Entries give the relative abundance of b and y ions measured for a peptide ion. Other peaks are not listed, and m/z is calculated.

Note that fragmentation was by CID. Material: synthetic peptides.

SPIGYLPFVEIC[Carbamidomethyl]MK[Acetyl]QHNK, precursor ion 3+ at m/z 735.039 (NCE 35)
298.176 0.030 [b3]
355.198 0.020 [b4]
398.215 0.010 [y3]
518.261 0.030 [b5]
550.771 0.010 [y8²⁺]
631.345 0.040 [b6]
664.826 0.020 [y10²⁺]
696.379 0.020 [y5]
786.887 0.330 [y12²⁺]
843.429 0.220 [y13²⁺]
924.960 0.280 [y14²⁺]
953.471 1.000 [y15²⁺]
971.981 0.020 [b16²⁺]
974.535 0.010 [b9]
987.450 0.020 [y7]
1010.013 0.320 [y16²⁺]
1029.003 0.020 [b17²⁺]
1100.534 0.010 [y8]

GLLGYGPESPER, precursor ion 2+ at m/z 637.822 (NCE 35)
284.197 0.060 [b3]
341.218 0.070 [b4]
386.185 0.010 [y7²⁺]
401.214 0.140 [y3]
467.717 0.040 [y8²⁺]
488.246 0.120 [y4]
496.228 0.070 [y9²⁺]
504.282 0.370 [b5]
552.770 0.630 [y10²⁺]
561.303 0.240 [b6]
609.312 0.020 [y11²⁺]
714.342 0.470 [y6]
771.363 1.000 [y7]
787.398 0.070 [b8]
874.430 0.100 [b9]
934.427 0.260 [y8]
991.448 0.470 [y9]
1100.526 0.030 [b11]
1104.532 0.040 [y10]

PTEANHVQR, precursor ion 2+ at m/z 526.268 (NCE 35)
175.119 0.140 [y1]
199.108 0.150 [b2]
270.156 0.020 [y4²⁺]
303.178 0.370 [y2]
327.178 0.030 [y5²⁺]
328.150 0.130 [b3]
362.696 0.080 [y6²⁺]
399.187 0.180 [b4]
402.246 0.340 [y3]
427.217 0.500 [y7²⁺]
477.741 1.000 [y8²⁺]
513.230 0.120 [b5]
539.305 0.450 [y4]
650.289 0.180 [b6]
653.348 0.580 [y5]
724.385 0.660 [y6]
749.358 0.240 [b7]
853.427 0.630 [y7]
877.416 0.210 [b8]
954.475 0.200 [y8]

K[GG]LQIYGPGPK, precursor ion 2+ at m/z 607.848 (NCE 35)
244.166 0.020 [y2]
301.187 0.010 [y3]
356.229 0.320 [b2]
398.240 0.090 [y4]
455.261 0.340 [y5]
484.288 0.250 [b3]
597.372 0.180 [b4]
618.325 0.430 [y6]
731.409 0.490 [y7]
760.435 0.180 [b5]
817.457 0.040 [b6]
859.467 1.000 [y8]
971.531 0.020 [b8]
972.551 0.100 [y9]

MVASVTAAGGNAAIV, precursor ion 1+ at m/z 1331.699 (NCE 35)
601.330 0.032 [y7]
660.339 0.011 [b7]
672.367 0.065 [y8]
731.376 0.054 [b8]
743.405 0.054 [y9]
844.452 0.075 [y10]
943.521 0.021 [y11]
959.461 0.140 [b11]
1030.553 0.624 [y12]
1101.590 0.441 [y13]
1200.658 0.011 [y14]
1214.620 1.000 [b14]

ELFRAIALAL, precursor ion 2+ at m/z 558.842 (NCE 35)
203.139 0.200 [y2]
243.134 0.010 [b2]
316.223 0.050 [y3]
387.260 0.110 [y4]
401.235 0.020 [b7²⁺]
457.777 0.280 [b8²⁺]
493.295 1.000 [b9²⁺]
500.344 0.030 [y5]
546.303 0.020 [b4]
617.341 0.020 [b5]
727.482 0.010 [y7]
730.425 0.190 [b6]
801.462 0.170 [b7]
874.551 0.030 [y8]
914.546 0.550 [b8]
985.583 0.090 [b9]

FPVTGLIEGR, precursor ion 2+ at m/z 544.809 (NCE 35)
232.140 0.140 [y2]
245.128 0.200 [b2]
344.197 0.160 [b3]
361.183 0.120 [y3]
373.214 0.010 [y7²⁺]
422.748 0.050 [y8²⁺]
445.245 0.120 [b4]
471.274 0.970 [y9²⁺]
474.267 0.230 [y4]
502.266 0.030 [b5]
587.351 0.130 [y5]
615.350 0.080 [b6]
644.373 0.580 [y6]
728.434 0.060 [b7]
745.420 1.000 [y7]
844.489 0.630 [y8]
857.477 0.130 [b8]
941.541 0.070 [y9]

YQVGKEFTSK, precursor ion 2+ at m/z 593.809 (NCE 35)
234.145 0.040 [y2]
292.129 0.600 [b2]
335.193 0.040 [y3]
370.203 0.010 [y6²⁺]
391.198 0.120 [b3]
398.714 0.010 [y7²⁺]
448.219 0.140 [b4]
482.261 0.130 [y4]
512.277 0.100 [y9²⁺]
576.314 0.370 [b5]
611.304 0.120 [y5]
705.357 0.070 [b6]
739.398 0.060 [y6]
796.420 0.720 [y7]
852.425 0.040 [b7]
895.488 1.000 [y8]
953.473 0.050 [b8]
1023.547 0.020 [y9]
1040.505 0.060 [b9]

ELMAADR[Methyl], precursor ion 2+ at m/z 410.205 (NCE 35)
189.135 0.080 [y1]
243.134 0.120 [b2]
289.142 0.450 [y5²⁺]
304.162 0.720 [y2]
374.174 0.070 [b3]
375.199 1.000 [y3]
445.212 0.030 [b4]
446.236 0.670 [y4]
516.249 0.010 [b5]
577.276 0.290 [y5]
690.360 0.090 [y6]

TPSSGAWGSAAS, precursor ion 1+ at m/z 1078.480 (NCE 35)
430.193 0.022 [b5]
501.230 0.022 [b6]
578.257 0.281 [y6]
649.294 0.034 [y7]
687.310 0.191 [b7]
706.315 0.022 [y8]
744.331 0.090 [b8]
793.348 0.101 [y9]
831.363 0.079 [b9]
880.380 0.157 [y10]
902.400 0.472 [b10]
973.437 1.000 [b11]
977.432 0.090 [y11]

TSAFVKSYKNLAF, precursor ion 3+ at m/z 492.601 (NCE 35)
166.086 0.120 [y1]
189.087 0.060 [b2]
407.193 0.030 [b4]
421.724 0.020 [y7²⁺]
506.261 0.020 [b5]
535.306 0.050 [y9²⁺]
608.840 0.220 [y10²⁺]
620.340 0.040 [b11²⁺]
634.356 0.010 [b6]
644.358 1.000 [y11²⁺]
655.859 0.750 [b12²⁺]
687.874 0.170 [y12²⁺]
842.441 0.020 [y7]
884.451 0.030 [b8]